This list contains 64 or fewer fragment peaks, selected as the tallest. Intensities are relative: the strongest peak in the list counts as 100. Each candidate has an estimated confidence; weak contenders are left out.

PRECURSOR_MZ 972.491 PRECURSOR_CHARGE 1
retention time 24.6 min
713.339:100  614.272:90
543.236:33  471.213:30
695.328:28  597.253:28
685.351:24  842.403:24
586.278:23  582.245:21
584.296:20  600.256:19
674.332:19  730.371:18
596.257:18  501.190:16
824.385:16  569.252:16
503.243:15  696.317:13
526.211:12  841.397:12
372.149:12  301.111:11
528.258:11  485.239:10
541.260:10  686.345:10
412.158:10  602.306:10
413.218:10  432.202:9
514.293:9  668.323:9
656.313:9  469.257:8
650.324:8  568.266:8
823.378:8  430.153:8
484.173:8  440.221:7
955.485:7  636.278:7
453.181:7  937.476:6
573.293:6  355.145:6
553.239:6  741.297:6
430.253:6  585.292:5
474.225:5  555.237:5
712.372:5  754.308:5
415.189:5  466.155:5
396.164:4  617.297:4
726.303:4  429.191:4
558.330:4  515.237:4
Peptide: LEDGQAVQL, probability 0.99
Monoisotopic mass: 971.4924 Da | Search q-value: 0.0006 | From protein: Zinc finger protein 143 (ZNF143, P52747) | Location: 103-111 | Measured neutral mass: 971.484 Da | Stretches of unproven order: L1-E2, D3-G4
Identified fragments:
mz,ion
301.111,internal DGQ
372.149,internal DGQA
415.189,b4
430.153,internal EDGQ
430.253,y4
515.237,a5
526.211,b5-NH3
543.236,b5
558.330,y5
586.278,a6
596.257,b6-H2O
597.253,b6-NH3
614.272,b6
685.351,a7
686.345,a7 iso1
695.328,b7-H2O
696.317,b7-NH3
712.372,y7-H2O
713.339,b7
730.371,y7
823.378,b8-H2O
824.385,b8-NH3
841.397,b8
955.485,precursor-NH3

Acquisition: The origin of the sample is Homo sapiens. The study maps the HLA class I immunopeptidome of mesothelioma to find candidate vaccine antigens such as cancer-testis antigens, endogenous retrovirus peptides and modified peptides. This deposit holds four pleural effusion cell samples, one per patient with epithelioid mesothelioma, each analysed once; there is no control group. Sample details: material: pleural effusion cells; clinical group: epithelioid malignant pleural mesothelioma; extract: HLA class I peptides (W6/32 immunoprecipitation). These are peptides measured without any protease digest. MS used: Bruker Daltonics timsTOF series.